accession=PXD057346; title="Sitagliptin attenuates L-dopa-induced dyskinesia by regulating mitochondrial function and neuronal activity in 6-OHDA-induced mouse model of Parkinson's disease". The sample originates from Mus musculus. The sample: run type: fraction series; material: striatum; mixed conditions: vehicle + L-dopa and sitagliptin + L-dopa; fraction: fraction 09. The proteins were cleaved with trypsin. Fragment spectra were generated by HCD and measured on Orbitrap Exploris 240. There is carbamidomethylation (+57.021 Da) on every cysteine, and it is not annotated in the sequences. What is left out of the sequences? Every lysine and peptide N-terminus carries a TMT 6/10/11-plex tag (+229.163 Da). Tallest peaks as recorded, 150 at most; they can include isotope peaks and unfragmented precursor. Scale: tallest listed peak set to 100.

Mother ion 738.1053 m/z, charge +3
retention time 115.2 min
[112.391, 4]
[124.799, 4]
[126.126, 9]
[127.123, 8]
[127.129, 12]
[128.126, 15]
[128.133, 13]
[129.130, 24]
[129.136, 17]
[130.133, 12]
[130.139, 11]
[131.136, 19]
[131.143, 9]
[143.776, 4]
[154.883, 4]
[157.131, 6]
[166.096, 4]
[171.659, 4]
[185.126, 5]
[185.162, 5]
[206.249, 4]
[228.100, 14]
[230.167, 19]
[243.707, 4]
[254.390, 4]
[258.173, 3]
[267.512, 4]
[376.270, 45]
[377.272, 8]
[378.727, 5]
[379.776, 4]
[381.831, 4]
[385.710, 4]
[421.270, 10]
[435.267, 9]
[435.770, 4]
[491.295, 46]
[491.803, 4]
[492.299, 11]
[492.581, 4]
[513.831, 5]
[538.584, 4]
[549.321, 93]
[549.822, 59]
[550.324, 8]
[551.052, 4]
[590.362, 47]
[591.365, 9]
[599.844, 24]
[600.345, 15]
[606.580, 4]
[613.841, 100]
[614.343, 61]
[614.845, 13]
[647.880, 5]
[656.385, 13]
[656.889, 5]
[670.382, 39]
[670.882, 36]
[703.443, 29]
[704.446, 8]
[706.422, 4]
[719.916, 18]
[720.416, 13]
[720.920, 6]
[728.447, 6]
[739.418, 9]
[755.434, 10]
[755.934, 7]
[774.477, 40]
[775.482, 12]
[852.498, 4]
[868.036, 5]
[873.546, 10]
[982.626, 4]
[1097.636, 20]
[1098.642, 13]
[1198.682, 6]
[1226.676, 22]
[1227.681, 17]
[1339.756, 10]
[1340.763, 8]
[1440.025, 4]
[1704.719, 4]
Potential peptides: {"REQLLLDELVALVDK": "confident"}
Modified residues: only the fixed ones; Precursor error: -13.7 ppm; Explained intensity: 84%; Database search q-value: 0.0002; Source protein: EH domain-binding protein 1 (Ehbp1, Q69ZW3); Location: 1174-1188; Organism: Mus musculus; Neutral mass: 2211.294 Da; Order not fixed by the main ion series: R1-L4
Labelled peaks:
m/z 376.27: y1
m/z 491.30: y2
m/z 590.36: y3
m/z 703.44: y4
m/z 774.48: y5
m/z 873.55: y6
m/z 378.73: b4 2+
m/z 435.27: b5 2+
m/z 491.80: b6 2+
m/z 1097.64: b7
m/z 549.32: b7 2+
m/z 1226.68: b8
m/z 613.84: b8 2+
m/z 1339.76: b9
m/z 670.38: b9 2+
m/z 719.92: b10 2+
m/z 755.43: b11 2+
m/z 852.50: b5-NH3
m/z 1198.68: a8
m/z 157.13: internal AL-CO
m/z 185.13: internal AL
m/z 230.17: intact tag
m/z 126.13: tag reporter
m/z 127.12: tag reporter
m/z 127.13: tag reporter
m/z 128.13: tag reporter
m/z 128.13: tag reporter
m/z 129.13: tag reporter
m/z 129.14: tag reporter
m/z 130.13: tag reporter
m/z 130.14: tag reporter
m/z 131.14: tag reporter
m/z 131.14: tag reporter
m/z 377.27: y1 iso1
m/z 435.77: b5 2+ iso1
m/z 492.30: y2 iso1
m/z 549.82: b7 2+ iso1
m/z 550.32: b7 2+ iso2
m/z 591.37: y3 iso1
m/z 614.34: b8 2+ iso1
m/z 614.85: b8 2+ iso2
m/z 670.88: b9 2+ iso1
m/z 704.45: y4 iso1
m/z 720.42: b10 2+ iso1
m/z 720.92: b10 2+ iso2
m/z 755.93: b11 2+ iso1
m/z 775.48: y5 iso1
m/z 1098.64: b7 iso1
m/z 1227.68: b8 iso1
m/z 1340.76: b9 iso1